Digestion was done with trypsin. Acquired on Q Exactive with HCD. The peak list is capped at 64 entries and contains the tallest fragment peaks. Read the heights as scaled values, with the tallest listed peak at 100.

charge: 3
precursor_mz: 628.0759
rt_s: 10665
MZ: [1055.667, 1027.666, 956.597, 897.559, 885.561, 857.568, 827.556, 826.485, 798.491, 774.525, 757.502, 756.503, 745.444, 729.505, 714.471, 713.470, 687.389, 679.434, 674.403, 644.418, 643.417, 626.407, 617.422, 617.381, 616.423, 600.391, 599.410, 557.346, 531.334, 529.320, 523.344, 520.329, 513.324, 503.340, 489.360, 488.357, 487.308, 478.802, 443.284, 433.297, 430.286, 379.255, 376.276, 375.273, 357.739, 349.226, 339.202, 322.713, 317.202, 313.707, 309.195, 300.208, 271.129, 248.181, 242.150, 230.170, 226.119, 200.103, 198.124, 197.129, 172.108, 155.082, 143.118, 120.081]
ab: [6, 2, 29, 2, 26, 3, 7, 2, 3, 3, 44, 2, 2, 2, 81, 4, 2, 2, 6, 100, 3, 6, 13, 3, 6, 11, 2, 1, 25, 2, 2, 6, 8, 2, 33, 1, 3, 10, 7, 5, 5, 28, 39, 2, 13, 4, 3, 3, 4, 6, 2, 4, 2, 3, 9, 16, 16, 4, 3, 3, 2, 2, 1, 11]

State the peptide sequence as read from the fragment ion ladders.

Charge 3+ and m/z 628.0759 put the neutral mass of the precursor at 1881.206 Da.

In the y series, reading runs from the C-terminus and begins at water plus a proton (19.018):
y1 376.276: +357.258 = K(+229.16)
y2 489.360: +113.084 = L/I
y3 617.422: +128.062 = Q
y4 714.471: +97.049 = P
y5 827.556: +113.085 = L/I
MH+ minus the last y ion: 1054.66 = a gap of unknown composition

Take a proton (1.007) as the start and read the b series from the N-terminus:
b1 317.202: +316.195 = S with the terminal +229.16
b2 430.286: +113.084 = L/I
b3 531.334: +101.048 = T
b4 644.418: +113.084 = L/I
b5 757.502: +113.084 = L/I
b6 885.561: +128.059 = Q
b7 956.597: +71.036 = A
b8 1055.667: +99.070 = V

The peptide assignment is [TMT6plex]-SLTLLQAVLPQIK[TMT6plex], for which the calculated mass is 1881.207 Da. These steps cannot tell L from I.

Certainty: 99%
Fragment assignments: int. QA-28 at 172.11, int. PQ-28 at 198.12, int. QA at 200.10, int. PQ at 226.12, cleaved tag at 230.17, int. LQ at 242.15, b1 at 317.20, int. LPQ at 339.20, y4-17(2+) at 349.23, y4(2+) at 357.74, y1 at 376.28, b2 at 430.29, y2 at 489.36, a3 at 503.34, b3-18 at 513.32, b3 at 531.33, y3-18 at 599.41, y3-17 at 600.39, a4 at 616.42, y3 at 617.42, b4-18 at 626.41, b4 at 644.42, y4 at 714.47, a5 at 729.51, b5 at 757.50, y5 at 827.56, a6 at 857.57, b6 at 885.56, b7 at 956.60, a8 at 1027.67, b8 at 1055.67